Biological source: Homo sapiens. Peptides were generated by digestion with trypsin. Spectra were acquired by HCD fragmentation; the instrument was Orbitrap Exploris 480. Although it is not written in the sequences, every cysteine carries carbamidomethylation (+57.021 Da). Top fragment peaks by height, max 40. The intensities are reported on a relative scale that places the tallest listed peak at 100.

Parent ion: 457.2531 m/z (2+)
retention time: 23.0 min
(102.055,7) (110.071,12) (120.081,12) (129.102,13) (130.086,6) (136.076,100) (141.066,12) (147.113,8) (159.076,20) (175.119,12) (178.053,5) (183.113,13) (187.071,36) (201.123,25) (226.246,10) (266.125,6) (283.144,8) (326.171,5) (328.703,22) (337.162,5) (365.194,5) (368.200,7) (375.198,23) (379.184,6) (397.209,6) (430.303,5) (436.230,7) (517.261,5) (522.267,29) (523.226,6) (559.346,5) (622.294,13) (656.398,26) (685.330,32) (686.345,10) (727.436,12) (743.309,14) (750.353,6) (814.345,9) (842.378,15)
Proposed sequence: GEAPEVALK (prob. 99%)
Elemental formula: C40H68N10O14 | Error: +0.0 ppm | Share of listed intensity explained: 30% | Backbone bonds with an ion: 5 of 8 | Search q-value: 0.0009 | Protein match: Periaxin (PRX, Q9BXM0) | Measured neutral mass: 912.492 Da
Ions assigned:
| m/z | ion |
|---|---|
| 102.055 | Imm-E |
| 129.102 | y1-H2O+ |
| 130.086 | y1-NH3+ |
| 147.113 | y1+ |
| 159.076 | a2+ |
| 187.071 | b2+ |
| 326.171 | internal PEV |
| 328.703 | y6++ |
| 397.209 | internal APEV |
| 430.303 | y4+ |
| 559.346 | y5+ |
| 656.398 | y6+ |
| 727.436 | y7+ |